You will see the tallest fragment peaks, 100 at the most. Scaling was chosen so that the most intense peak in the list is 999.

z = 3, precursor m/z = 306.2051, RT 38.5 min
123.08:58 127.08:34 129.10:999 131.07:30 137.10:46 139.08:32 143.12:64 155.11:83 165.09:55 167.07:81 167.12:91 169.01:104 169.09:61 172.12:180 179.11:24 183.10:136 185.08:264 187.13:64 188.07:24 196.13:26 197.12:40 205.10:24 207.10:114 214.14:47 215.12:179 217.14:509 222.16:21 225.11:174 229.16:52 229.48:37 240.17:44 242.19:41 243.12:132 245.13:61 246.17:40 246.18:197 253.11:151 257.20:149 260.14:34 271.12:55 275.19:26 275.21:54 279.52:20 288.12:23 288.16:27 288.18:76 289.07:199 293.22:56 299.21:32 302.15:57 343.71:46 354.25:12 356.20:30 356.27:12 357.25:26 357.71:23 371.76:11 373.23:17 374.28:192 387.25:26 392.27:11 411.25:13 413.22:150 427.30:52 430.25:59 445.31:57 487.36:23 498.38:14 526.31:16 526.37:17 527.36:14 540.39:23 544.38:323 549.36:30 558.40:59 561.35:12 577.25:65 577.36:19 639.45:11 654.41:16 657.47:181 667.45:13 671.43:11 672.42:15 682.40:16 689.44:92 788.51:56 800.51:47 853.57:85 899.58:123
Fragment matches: y(2) = 246.18, y(3) = 374.28, y(4) = 487.36, y(5) = 544.38, y(6) = 657.47, y(7) = 788.51, b(2) = 260.14, b(3) = 373.23, b(4) = 430.25, b(6) = 671.43, y(2)-NH3 = 229.16, y(3)-H2O = 356.27, y(3)-NH3 = 357.25, y(5)-NH3 = 527.36, b(3)-NH3 = 356.20, b(4)-NH3 = 413.22, b(5)-NH3 = 526.31, b(6)-NH3 = 654.41
What it could be:
  KMIGIKKV: 99%
Modifications: none | Chemical formula: C42H81N11O9S | Mass error: -0.5 ppm | Bond coverage: 6 of 7 | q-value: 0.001 | From protein: T-complex protein 1 subunit eta (CCT7, Q99832) | Protein's organism: Homo sapiens | Precursor neutral mass: 915.593 Da | Order taken from the database: K7-V8

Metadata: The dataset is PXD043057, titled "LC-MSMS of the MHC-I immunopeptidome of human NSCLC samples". The origin of the sample is Homo sapiens. Conditions of this sample: material: lung tumor tissue; clinical group: non-small cell lung carcinoma; extract: MHC class I immunoprecipitation (W6/32), eluted peptides. Enzyme: none (no digestion step). MS instrument: orbitrap.